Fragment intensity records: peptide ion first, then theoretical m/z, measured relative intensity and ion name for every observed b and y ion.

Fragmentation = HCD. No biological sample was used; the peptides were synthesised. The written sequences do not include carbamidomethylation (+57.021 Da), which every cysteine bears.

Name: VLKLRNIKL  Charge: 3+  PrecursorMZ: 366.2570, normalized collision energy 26
132.10, 18 [y1]
213.16, 7 [b2]
260.20, 10 [y2]
322.22, 3 [y5++]
362.75, 1 [b6++]
373.28, 6 [y3]
378.76, 6 [y6++]
419.29, 1 [b7++]
442.81, 100 [y7++]
483.33, 6 [b8++]
499.35, 85 [y8++]
643.42, 6 [y5]
724.48, 2 [b6]
756.51, 15 [y6]
837.57, 3 [b7]
884.60, 3 [y7]

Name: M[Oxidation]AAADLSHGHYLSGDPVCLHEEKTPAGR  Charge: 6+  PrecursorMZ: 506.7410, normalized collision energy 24
200.62, 49 [y4++]
219.08, 14 [b2]
232.14, 3 [y2]
251.14, 14 [y5++]
290.12, 4 [b3]
303.18, 10 [y3]
342.18, 2 [y9+++]
379.71, 2 [y7++]
390.84, 5 [b11+++]
400.23, 50 [y4]
428.53, 14 [b12+++]
433.22, 7 [y11+++]
435.69, 2 [b9++]
444.23, 3 [y8++]
457.54, 4 [b13+++]
466.24, 6 [y12+++]
476.18, 6 [b5]
498.59, 100 [y13+++]
512.76, 13 [y9++]
514.89, 27 [b15+++]
536.93, 10 [y14+++]
547.24, 6 [b16+++]
555.94, 11 [y15+++]
569.30, 7 [y10++]
584.95, 56 [y16+++]
585.75, 20 [b11++]
622.64, 4 [y17+++]
642.30, 4 [b12++]
649.32, 25 [y11++]
677.00, 4 [y18+++]
698.85, 8 [y12++]
747.38, 17 [y13++]
771.84, 10 [b15++]
804.89, 3 [y14++]
833.40, 3 [y15++]
876.92, 3 [y16++]

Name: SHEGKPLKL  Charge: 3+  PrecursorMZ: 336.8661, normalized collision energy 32
132.10, 12 [y1]
225.10, 100 [b2]
235.67, 21 [y4++]
260.20, 45 [y2]
270.13, 1 [b5++]
318.66, 4 [b6++]
354.14, 36 [b3]
373.28, 12 [y3]
375.20, 1 [b7++]
411.16, 13 [b4]
439.25, 1 [b8++]
461.28, 1 [y8++]
470.33, 15 [y4]
539.26, 5 [b5]
655.45, 1 [y6]

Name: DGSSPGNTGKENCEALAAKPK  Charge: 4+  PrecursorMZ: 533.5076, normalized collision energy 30
147.11, 3 [y1]
173.06, 18 [b2]
244.17, 28 [y2]
257.67, 4 [y5++]
260.09, 13 [b3]
314.21, 7 [y6++]
347.12, 3 [b4]
349.73, 3 [y7++]
372.26, 4 [y3]
443.30, 15 [y4]
494.27, 2 [y9++]
506.26, 2 [y14+++]
514.33, 46 [y5]
563.29, 4 [y16+++]
595.64, 100 [y17+++]
624.65, 22 [y18+++]
627.42, 27 [y6]
698.46, 18 [y7]
708.37, 7 [y13++]
717.28, 2 [b14++]
752.80, 2 [b15++]
758.89, 6 [y14++]
815.91, 6 [y15++]
827.50, 2 [y8]
844.43, 11 [y16++]
892.95, 5 [y17++]

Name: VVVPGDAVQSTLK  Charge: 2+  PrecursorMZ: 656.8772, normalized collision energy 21
147.11, 1 [y1]
199.14, 42 [b2]
260.20, 1 [y2]
298.21, 29 [b3]
395.27, 1 [b4]
448.28, 1 [y4]
452.29, 1 [b5]
508.27, 100 [y10++]
557.81, 46 [y11++]
567.31, 1 [b6]
576.34, 1 [y5]
638.35, 1 [b7]
675.40, 1 [y6]
746.44, 1 [y7]
861.47, 1 [y8]
918.49, 2 [y9]
1015.54, 59 [y10]
1114.61, 6 [y11]
1213.68, 1 [y12]

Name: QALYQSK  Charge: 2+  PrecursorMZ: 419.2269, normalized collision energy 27
147.11, 32 [y1]
200.10, 8 [b2]
234.14, 45 [y2]
263.14, 5 [y4++]
313.19, 3 [b3]
319.68, 15 [y5++]
362.20, 34 [y3]
525.27, 100 [y4]
638.35, 54 [y5]
691.34, 3 [b6]
709.39, 16 [y6]

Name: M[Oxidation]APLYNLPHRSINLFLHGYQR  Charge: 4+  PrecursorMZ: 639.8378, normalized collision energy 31
175.12, 8 [y1]
219.08, 32 [b2]
330.66, 16 [y5++]
387.21, 5 [y6++]
460.74, 4 [y7++]
466.24, 4 [y3]
523.26, 20 [y4]
574.30, 4 [y9++]
579.98, 8 [y14+++]
617.68, 4 [y15+++]
655.69, 9 [y16+++]
660.32, 20 [y5]
710.04, 41 [y17+++]
747.74, 14 [y18+++]
762.39, 3 [b13++]
773.41, 14 [y6]
780.09, 100 [y19+++]
803.77, 6 [y20+++]
818.94, 5 [b14++]
869.47, 42 [y14++]
920.47, 7 [y7]
983.03, 12 [y16++]
1064.56, 20 [y17++]
1121.11, 8 [y18++]
1147.60, 5 [y9]